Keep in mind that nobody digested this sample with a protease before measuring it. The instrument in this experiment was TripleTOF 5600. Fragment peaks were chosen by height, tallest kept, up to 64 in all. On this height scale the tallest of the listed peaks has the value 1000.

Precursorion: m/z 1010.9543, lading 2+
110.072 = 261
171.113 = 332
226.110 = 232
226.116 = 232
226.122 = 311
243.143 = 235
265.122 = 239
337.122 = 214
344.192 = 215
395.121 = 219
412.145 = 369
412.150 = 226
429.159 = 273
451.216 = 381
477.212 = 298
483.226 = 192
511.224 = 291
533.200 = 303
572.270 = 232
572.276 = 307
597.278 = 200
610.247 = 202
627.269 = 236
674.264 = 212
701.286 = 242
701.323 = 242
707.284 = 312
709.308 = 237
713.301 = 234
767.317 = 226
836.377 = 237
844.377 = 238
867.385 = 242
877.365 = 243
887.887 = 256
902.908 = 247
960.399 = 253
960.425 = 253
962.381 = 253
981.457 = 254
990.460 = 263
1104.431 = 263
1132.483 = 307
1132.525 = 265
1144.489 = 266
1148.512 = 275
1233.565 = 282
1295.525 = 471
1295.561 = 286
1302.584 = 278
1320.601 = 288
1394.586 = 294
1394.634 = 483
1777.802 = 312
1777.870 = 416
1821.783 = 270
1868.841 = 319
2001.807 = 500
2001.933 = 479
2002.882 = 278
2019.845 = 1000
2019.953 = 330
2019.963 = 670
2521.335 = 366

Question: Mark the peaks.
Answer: 572.270 y5, 701.323 y6, 1132.483 y10, 1295.561 y11, 1394.634 y12, 960.425 y17 2+, 627.269 b6, 990.460 b9, 1320.601 b12, 844.377 b15 2+, 887.887 b16 2+, 902.908 y16-H2O 2+, 610.247 b6-NH3, 709.308 b7-NH3, 1302.584 b12-H2O, 171.113 a2, 110.072 immonium H

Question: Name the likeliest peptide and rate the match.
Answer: TPQQGDVYTCQVEHTSLD
Match probability: 0.99

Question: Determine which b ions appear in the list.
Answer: b6, b9, b12, b15 and b16.